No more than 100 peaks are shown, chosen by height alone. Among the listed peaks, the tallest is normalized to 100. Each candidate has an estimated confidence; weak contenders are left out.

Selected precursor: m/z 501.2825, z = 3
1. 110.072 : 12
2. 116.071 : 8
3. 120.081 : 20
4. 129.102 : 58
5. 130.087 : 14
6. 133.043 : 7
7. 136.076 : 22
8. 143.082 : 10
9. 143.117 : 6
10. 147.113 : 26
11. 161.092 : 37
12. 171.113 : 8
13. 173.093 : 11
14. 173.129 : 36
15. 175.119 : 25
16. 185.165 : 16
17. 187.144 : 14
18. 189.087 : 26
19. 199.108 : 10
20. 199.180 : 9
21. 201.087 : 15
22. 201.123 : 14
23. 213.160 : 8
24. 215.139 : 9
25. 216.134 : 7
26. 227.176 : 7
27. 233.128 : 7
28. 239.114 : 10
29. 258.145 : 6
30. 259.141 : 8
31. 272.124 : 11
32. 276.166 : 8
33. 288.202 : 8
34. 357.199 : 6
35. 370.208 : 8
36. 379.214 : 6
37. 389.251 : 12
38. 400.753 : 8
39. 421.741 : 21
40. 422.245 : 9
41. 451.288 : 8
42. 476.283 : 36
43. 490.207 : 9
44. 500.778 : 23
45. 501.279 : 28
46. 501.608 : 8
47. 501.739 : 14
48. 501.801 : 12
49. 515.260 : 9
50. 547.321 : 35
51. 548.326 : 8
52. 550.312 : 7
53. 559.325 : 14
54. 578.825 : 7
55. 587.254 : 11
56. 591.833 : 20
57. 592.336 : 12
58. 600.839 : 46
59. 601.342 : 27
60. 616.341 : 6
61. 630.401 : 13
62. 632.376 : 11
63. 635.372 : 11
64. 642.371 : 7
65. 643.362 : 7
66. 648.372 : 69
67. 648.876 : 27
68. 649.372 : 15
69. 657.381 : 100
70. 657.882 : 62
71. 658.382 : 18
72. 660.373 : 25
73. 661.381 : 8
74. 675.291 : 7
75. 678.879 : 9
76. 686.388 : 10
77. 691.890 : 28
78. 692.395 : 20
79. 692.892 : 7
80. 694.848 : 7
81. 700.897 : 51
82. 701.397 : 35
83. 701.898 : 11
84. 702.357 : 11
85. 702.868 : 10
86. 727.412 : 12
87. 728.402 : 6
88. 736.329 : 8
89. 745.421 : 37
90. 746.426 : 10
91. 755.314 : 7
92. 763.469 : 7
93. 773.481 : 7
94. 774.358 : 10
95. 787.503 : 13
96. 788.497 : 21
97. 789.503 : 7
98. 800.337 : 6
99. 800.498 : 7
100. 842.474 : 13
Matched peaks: a2 = 161.092, int. TP-CO = 171.113, int. TA = 173.093, int. SL-CO = 173.129, y1 = 175.119, int. LT-CO = 187.144, b2 = 189.087, int. TP = 199.108, int. SL = 201.123, int. LT = 215.139, y2-NH3 = 259.141, y2 = 276.166, b7-H2O++ = 370.208, b7++ = 379.214, y3 = 389.251, y8++ = 421.741, y8++ 13C = 422.245, y4 = 476.283, y5 = 547.321, y5 13C = 548.326, y10++ = 550.312, b5 = 559.325, y11-H2O++ = 591.833, y11-H2O++ 13C = 592.336, y11++ = 600.839, y11++ 13C = 601.342, a6 = 632.376, y6 = 648.372, y6 13C = 649.372, y12++ = 657.381, y12++ 13C = 657.882, y12++ 13C2 = 658.382, b6 = 660.373, b6 13C = 661.381, y13-H2O++ = 691.890, y13-H2O++ 13C = 692.395, y13-H2O++ 13C2 = 692.892, y13++ = 700.897, y13++ 13C = 701.397, y13++ 13C2 = 701.898, y7-H2O = 727.412, y7 = 745.421, y7 13C = 746.426, y8 = 842.474
Sequence: TSLTRTPPTASLTR, probability 0.99
Cleavages seen: 13 of 13
Residues whose order the peaks leave open: none

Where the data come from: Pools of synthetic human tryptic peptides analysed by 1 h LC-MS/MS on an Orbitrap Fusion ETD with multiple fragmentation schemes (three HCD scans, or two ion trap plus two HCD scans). Recorded for this sample: run type: standard. Tandem mass spectra were obtained by HCD. Sample: chemically synthesised peptides.